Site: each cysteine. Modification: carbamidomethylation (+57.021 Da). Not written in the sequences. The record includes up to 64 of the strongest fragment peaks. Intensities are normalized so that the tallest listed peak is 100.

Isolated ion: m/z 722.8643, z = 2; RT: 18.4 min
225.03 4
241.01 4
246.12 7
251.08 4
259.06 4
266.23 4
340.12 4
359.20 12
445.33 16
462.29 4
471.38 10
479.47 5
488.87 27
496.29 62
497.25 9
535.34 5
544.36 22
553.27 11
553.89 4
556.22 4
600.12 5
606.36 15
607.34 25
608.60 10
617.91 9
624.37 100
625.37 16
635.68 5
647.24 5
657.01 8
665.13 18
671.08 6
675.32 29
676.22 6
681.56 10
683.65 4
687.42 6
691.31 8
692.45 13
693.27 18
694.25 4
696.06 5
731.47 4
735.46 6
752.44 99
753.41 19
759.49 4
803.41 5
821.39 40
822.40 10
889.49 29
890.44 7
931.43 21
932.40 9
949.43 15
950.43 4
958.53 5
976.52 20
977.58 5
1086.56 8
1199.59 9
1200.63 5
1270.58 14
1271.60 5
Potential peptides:
1) (-17.03)-QVEESHKQHLAR (confident)
Mods: cyclisation to pyroglutamate on the N-terminus
Intensity explained: 78%
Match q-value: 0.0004
Peak identities:
m/z 246.12: y2
m/z 340.12: b3
m/z 359.20: y3
m/z 445.33: y7^2
m/z 488.87: y8^2
m/z 496.29: y4
m/z 497.25: y4 M+1
m/z 553.27: y9^2
m/z 556.22: b5
m/z 606.36: y5-H2O
m/z 607.34: y5-NH3
m/z 617.91: y10^2
m/z 624.37: y5
m/z 625.37: y5 M+1
m/z 675.32: b6-H2O
m/z 693.27: b6
m/z 694.25: b6 M+1
m/z 735.46: y6-NH3
m/z 752.44: y6
m/z 753.41: y6 M+1
m/z 803.41: b7-H2O
m/z 821.39: b7
m/z 822.40: b7 M+1
m/z 889.49: y7
m/z 890.44: y7 M+1
m/z 931.43: b8-H2O
m/z 949.43: b8
m/z 950.43: b8 M+1
m/z 958.53: y8-H2O
m/z 976.52: y8
m/z 977.58: y8 M+1
m/z 1086.56: b9
m/z 1199.59: b10
m/z 1200.63: b10 M+1
m/z 1270.58: b11
m/z 1271.60: b11 M+1

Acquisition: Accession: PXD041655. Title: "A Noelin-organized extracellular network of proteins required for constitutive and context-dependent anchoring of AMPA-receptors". Species in the dataset: Mus musculus and Rattus norvegicus. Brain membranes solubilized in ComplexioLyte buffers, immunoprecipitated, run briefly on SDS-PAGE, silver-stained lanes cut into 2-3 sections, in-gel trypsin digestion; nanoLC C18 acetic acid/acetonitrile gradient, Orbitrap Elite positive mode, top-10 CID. Sample details: method: Orbitrap Elite, nanoLC-MS/MS, CID top-10, positive; genotype: wild type; treatment: affinity purification with anti-His-tag antibody. Proteolysis: trypsin. The peptide ions were fragmented by CID. Low-resolution MS/MS; allow 0.5 m/z on fragment masses.